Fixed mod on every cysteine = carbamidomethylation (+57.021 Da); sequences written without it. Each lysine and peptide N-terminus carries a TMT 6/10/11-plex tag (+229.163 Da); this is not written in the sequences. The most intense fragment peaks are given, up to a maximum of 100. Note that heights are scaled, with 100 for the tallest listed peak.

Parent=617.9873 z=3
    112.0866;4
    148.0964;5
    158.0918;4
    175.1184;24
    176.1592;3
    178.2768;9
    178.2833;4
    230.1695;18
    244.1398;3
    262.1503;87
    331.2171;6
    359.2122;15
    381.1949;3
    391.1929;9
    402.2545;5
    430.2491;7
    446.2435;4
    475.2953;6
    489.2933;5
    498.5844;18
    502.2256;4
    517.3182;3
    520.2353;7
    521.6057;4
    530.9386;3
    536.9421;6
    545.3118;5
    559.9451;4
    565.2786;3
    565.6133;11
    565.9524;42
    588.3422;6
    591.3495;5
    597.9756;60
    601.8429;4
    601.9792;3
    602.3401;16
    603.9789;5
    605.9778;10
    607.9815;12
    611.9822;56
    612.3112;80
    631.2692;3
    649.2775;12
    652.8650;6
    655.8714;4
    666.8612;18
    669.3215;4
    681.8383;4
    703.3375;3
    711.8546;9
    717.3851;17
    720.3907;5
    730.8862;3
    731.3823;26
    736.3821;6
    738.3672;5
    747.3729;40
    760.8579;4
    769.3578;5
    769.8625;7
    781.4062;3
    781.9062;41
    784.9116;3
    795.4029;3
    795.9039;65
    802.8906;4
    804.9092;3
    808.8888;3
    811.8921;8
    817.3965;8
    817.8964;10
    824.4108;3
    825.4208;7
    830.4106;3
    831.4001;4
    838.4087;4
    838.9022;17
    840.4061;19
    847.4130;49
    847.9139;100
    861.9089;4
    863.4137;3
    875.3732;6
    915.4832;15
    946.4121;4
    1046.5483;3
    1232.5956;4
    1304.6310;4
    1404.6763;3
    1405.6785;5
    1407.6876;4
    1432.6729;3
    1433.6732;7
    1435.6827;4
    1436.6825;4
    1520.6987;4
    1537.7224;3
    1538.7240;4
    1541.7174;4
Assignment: not identified
Neutral mass: 1850.940 Da

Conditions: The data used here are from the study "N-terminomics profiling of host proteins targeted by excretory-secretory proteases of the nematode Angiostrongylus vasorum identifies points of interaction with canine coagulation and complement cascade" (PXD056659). The study covers Canis lupus familiaris and Angiostrongylus vasorum. The sample: material: plasma (citrate); health: healthy; tmt channels: Angiostrongylus vasorum ESP-treated and PBS control, 5 dogs each; extract: post-polymer N-terminal peptides (TAILS). The proteins underwent trypsin digestion. Setup: Orbitrap Fusion Lumos, HCD.